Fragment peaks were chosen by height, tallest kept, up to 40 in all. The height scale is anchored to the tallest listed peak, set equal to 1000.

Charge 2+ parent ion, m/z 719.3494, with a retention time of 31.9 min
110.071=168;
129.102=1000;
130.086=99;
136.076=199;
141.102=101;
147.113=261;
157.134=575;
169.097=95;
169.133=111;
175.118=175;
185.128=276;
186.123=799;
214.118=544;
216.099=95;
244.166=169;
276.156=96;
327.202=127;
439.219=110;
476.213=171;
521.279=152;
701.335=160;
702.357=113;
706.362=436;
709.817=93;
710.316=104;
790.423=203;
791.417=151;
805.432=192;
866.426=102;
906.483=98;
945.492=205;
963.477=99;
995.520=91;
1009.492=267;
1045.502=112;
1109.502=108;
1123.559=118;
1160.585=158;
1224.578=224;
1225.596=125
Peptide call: NVSQGM(+15.99)VGQFQAR
Conf.: very strong
Other contenders: nothing close
Mods: oxidation on M6; Theoretical neutral mass: 1436.6830 Da; Precursor error: +0.8 ppm; Share of listed intensity explained: 37%; Cleavages seen: 6 of 12; Taxon: Nasonia vitripennis; Measured neutral mass: 1436.684 Da; Order not fixed by the main ion series: N1-V2, S3-Q4, G5-M6, G8-Q9, F10-A12
Matched peaks:
| m/z | ion |
|---|---|
| 175.118 | y1 |
| 186.123 | a2 |
| 214.118 | b2 |
| 521.279 | y4 |
| 706.362 | y6 |
| 805.432 | y7 |
| 945.492 | y9-CH4SO |
| 1009.492 | y9 |
| 1160.585 | y11-CH4SO |
| 1224.578 | y11 |

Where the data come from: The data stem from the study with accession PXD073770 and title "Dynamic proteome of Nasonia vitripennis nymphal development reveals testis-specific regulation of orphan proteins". In terms of species, the sample is from Nasonia vitripennis. The sample was digested using trypsin. Acquisition instrument: Q Exactive HF.